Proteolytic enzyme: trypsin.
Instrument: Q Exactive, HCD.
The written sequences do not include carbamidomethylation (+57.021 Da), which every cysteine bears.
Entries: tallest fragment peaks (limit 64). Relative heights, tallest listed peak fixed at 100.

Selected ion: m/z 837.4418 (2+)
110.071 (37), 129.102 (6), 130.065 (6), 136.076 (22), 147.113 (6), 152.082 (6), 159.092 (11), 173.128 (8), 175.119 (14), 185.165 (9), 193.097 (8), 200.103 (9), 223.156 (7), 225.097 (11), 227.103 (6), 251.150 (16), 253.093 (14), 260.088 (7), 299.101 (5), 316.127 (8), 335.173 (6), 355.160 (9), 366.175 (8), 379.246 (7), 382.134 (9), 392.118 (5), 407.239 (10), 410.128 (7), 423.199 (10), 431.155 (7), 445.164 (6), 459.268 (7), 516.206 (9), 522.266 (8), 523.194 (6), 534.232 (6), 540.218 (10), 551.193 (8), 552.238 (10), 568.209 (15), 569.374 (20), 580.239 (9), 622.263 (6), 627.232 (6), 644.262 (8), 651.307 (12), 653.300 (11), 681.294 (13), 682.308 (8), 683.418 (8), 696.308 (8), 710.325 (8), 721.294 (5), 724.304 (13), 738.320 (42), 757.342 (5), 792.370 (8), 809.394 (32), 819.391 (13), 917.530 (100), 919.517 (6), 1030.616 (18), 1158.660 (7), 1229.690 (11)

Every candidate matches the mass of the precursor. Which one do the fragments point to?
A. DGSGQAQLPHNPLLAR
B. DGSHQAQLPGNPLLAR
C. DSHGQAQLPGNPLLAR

Answer: A
Series b and y, matched ions: 13 for A, 5 for B and 4 for C.

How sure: very strong, 99%
Identified fragments:
mz,ion
110.07,imm H
175.12,y1
260.09,b3
299.10,b4-H2O
445.16,b5
459.27,y8^2
516.21,b6
569.37,y5
627.23,b7-NH3
644.26,b7
683.42,y6
757.34,b8
917.53,y8
1030.62,y9
1158.66,y10
1229.69,y11